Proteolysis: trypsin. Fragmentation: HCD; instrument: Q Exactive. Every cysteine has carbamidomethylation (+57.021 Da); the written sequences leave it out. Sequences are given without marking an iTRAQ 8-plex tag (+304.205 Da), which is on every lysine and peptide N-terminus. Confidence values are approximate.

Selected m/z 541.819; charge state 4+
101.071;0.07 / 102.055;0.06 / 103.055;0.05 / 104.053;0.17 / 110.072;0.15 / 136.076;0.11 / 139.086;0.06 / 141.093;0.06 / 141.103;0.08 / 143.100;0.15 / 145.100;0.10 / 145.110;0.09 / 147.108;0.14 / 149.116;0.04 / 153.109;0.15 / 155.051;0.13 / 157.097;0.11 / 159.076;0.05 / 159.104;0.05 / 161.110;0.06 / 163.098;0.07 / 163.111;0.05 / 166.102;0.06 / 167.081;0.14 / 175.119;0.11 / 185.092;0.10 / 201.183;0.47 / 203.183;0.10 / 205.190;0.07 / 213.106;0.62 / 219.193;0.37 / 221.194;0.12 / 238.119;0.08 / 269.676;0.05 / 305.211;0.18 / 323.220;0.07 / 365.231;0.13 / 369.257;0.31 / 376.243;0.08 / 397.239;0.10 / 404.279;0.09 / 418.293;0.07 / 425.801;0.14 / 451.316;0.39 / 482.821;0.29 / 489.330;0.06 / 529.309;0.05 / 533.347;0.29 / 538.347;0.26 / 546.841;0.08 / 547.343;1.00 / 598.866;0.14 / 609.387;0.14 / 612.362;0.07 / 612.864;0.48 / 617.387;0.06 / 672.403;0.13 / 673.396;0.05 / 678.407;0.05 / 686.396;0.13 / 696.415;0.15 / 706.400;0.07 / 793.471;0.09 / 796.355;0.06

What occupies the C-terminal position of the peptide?
That is lysine (K).

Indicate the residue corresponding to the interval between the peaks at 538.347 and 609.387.
The gap equals 71.040 and corresponds to alanine (A), which has a residue mass of 71.037.

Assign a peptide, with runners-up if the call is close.
KLNEMFPSASK
Confidence in the match: 99%
Other candidates: none close

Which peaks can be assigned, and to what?
547.343 b4++
612.864 b5++
451.316 y1
369.257 b1++
482.821 b3++
538.347 y2
305.211 intact tag
104.053 imm(M)
696.415 y4
425.801 b2++
609.387 y3
686.396 b6++
397.239 y5++
793.471 y5
102.055 imm(E)
678.407 y4-H2O
269.676 y2++

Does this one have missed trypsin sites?
Missed after K1; count 1.

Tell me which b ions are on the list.
b1, b2, b3, b4, b5 and b6.

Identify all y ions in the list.
y1, y2, y3, y4 and y5.

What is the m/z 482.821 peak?
The ion b3++ gives the peak at m/z 482.821; it corresponds to the first 3 residues (KLN), charge 2+.